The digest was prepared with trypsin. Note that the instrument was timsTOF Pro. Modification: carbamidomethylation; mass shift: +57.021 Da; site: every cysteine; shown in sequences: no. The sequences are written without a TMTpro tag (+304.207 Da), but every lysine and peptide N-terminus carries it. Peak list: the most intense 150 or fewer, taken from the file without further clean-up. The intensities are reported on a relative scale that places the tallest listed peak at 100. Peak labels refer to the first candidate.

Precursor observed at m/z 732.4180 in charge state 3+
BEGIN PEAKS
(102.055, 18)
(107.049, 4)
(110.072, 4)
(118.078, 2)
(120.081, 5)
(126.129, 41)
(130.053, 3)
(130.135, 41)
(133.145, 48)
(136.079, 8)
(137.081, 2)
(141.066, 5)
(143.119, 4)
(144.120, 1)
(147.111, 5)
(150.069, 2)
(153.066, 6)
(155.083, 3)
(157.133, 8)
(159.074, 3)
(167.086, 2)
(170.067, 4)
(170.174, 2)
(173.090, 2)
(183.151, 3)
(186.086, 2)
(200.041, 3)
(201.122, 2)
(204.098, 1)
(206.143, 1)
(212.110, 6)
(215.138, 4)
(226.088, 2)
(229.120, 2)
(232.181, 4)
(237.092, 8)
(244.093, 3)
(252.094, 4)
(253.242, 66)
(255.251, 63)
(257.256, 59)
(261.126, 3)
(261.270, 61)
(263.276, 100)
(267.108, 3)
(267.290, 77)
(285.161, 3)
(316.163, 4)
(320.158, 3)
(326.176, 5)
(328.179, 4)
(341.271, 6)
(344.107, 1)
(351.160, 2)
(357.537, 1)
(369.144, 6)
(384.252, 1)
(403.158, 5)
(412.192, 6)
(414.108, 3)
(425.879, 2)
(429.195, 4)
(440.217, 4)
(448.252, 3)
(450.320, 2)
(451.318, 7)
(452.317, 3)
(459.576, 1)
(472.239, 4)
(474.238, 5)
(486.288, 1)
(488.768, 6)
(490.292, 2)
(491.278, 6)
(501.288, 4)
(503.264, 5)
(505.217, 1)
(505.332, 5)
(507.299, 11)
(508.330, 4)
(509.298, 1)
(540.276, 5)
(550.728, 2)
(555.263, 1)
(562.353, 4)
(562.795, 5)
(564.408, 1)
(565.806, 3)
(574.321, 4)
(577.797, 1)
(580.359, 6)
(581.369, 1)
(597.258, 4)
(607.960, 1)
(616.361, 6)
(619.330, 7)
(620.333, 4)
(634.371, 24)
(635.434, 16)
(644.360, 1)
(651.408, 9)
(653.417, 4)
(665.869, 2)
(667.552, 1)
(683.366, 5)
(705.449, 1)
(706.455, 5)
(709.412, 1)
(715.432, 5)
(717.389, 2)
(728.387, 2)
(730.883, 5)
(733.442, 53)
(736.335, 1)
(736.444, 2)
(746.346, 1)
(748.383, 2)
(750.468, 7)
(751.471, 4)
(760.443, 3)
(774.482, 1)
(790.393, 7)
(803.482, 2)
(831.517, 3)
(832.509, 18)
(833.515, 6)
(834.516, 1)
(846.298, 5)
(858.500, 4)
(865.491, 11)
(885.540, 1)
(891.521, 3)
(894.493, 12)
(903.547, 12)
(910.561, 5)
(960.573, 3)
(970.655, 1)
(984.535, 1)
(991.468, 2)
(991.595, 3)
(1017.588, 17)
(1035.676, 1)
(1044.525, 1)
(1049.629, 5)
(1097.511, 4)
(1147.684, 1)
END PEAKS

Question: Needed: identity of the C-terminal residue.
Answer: K (lysine).

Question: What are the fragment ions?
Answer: y1 = 451.318, y2 = 580.359, y3 = 651.408, y4 = 750.468, y5 = 865.491, y7 = 1049.629, b2 = 505.332, b3 = 634.371, b5 = 832.509, b6 = 903.547, b7 = 1017.588, y2-18 = 562.353, y6-18 = 960.573, b3-18 = 616.361, b4-18 = 715.432, b6-18 = 885.540, imm(E) = 102.055, tag reporter = 126.129, tag reporter = 130.135, tag reporter = 133.145, y1 M+1 = 452.317, y4 M+1 = 751.471, b5 M+1 = 833.515, b5 M+2 = 834.516

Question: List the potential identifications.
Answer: ISEVVANEALDVAEK (prob. 99%)

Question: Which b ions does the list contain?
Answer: b2, b3, b5, b6 and b7.

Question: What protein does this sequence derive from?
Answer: non-specific serine/threonine protein kinase (Slk, A0A8C2M6Q7), residues 544 to 558 (shared; other genes: 1).